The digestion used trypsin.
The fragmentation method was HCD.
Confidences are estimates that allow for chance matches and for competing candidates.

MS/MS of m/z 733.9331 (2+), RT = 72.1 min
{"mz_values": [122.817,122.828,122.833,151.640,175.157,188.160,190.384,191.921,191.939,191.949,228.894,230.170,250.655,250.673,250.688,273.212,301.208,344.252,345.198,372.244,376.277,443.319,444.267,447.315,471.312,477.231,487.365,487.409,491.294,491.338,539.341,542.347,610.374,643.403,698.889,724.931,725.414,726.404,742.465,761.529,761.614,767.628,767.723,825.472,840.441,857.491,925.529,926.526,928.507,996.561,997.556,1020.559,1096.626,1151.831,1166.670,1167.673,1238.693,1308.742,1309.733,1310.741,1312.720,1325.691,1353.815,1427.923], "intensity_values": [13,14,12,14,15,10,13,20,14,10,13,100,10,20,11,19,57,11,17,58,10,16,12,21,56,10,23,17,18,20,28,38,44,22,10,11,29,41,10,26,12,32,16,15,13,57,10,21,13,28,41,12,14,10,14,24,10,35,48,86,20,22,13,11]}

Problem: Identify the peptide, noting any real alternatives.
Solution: (tmt)-AAVATVDYK(tmt)A (confidence 99%)

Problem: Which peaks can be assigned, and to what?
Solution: 447.315 (y2); 610.374 (y3); 725.414 (y4); 925.529 (y6); 996.561 (y7); 1166.670 (y9); 301.208 (b1); 372.244 (b2); 471.312 (b3); 542.347 (b4); 643.403 (b5); 742.465 (b6); 857.491 (b7); 1020.559 (b8); 273.212 (a1); 344.252 (a2); 443.319 (a3); 724.931 (precursor-H2O++); 230.170 (whole tag)

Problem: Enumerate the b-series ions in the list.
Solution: b1, b2, b3, b4, b5, b6, b7 and b8.

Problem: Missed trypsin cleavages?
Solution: 1 in total, after K9.